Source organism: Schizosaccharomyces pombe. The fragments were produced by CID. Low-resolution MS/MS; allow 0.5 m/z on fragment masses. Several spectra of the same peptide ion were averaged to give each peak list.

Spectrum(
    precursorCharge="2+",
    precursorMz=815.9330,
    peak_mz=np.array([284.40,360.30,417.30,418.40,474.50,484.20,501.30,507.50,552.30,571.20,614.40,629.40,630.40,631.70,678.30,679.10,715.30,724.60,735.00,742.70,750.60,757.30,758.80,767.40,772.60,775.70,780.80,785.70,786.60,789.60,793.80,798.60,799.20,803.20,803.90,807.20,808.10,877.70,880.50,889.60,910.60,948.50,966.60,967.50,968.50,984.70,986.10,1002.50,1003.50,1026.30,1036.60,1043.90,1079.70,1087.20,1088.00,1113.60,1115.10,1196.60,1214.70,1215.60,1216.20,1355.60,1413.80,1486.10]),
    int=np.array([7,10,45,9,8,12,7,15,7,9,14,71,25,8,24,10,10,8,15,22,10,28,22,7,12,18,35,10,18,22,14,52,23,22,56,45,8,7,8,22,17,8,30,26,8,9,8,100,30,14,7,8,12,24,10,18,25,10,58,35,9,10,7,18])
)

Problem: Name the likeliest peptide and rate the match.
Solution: LYGALFSHLPDAQAK
Chance of being right: 0.99

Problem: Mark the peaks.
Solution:
| m/z | ion |
|---|---|
| 417.30 | y4 |
| 418.40 | y4 M+1 |
| 501.30 | b5-NH3 |
| 629.40 | y6 |
| 630.40 | y6 M+1 |
| 750.60 | y14-H2O++ |
| 807.20 | precursor-H2O++ |
| 889.60 | b8 |
| 966.60 | y9 |
| 1002.50 | b9 |
| 1003.50 | b9 M+1 |
| 1113.60 | y10 |
| 1196.60 | b11-H2O |
| 1214.70 | b11 |
| 1215.60 | b11 M+1 |
| 1413.80 | b13 |

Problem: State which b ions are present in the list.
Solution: b8, b9, b11 and b13.

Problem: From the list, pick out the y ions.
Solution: y4, y6, y9 and y10.

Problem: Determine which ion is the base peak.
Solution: The peak at m/z 1002.50 belongs to b9, i.e. the first 9 residues (LYGALFSHL), charge 1+.

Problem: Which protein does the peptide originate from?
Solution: eIF-2-alpha kinase activator gcn1 (gcn1, Q10105), residues 2428 to 2442.